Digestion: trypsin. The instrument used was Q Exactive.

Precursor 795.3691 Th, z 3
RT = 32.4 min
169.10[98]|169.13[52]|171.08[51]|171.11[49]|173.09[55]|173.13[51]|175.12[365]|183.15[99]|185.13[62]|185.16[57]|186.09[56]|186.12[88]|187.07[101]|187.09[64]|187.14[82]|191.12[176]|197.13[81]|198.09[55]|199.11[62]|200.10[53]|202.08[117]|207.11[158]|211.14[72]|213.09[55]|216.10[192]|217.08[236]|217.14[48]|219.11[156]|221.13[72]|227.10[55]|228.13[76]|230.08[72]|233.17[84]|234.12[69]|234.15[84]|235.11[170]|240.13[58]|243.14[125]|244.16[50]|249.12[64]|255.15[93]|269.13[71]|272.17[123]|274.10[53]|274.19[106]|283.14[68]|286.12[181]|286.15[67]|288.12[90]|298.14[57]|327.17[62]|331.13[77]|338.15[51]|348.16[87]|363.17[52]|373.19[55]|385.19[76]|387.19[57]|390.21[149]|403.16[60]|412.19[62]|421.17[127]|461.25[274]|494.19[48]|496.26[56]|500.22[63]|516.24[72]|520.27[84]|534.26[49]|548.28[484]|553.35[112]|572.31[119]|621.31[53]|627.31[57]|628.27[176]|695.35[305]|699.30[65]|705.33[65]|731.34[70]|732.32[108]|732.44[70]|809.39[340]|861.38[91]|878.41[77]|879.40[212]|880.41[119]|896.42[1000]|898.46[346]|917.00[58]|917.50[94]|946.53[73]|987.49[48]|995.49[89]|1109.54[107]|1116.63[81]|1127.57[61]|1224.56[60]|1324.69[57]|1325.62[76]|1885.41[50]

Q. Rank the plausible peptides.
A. FSGELNTFYTDNVSNFSASQR [0.99]

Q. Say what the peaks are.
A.
175.12: y1
390.21: y3
461.25: y4
548.28: y5
695.35: y6
809.39: y7
995.49: y9
1109.54: y10
1224.56: y11
1325.62: y12
235.11: b2
421.17: b4
534.26: b5
896.42: b8
286.15: y2-NH3
373.19: y3-NH3
403.16: b4-H2O
516.24: b5-H2O
731.34: b7-H2O
732.32: b7-NH3
878.41: b8-H2O
879.40: b8-NH3
207.11: a2
187.07: internal GE
198.09: internal NT-H2O
202.08: internal SN
216.10: internal NT
217.08: internal TD
221.13: internal TF-CO
228.13: internal LN
230.08: internal DN
243.14: internal EL
249.12: internal TF
331.13: internal TDN
363.17: internal NTF
387.19: internal SGEL
412.19: internal TFY

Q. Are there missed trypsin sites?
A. Zero.

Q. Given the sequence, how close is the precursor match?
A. The calculated value is m/z 795.3645, and the resulting error is +5.8 ppm.

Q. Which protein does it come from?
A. Uncharacterized protein (NITMOv2_0074, A0A0K2G6C3), residues 37 to 57.

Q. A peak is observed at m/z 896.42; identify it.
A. The peak at m/z 896.42 is b8: the first 8 residues (FSGELNTF), charge 1+.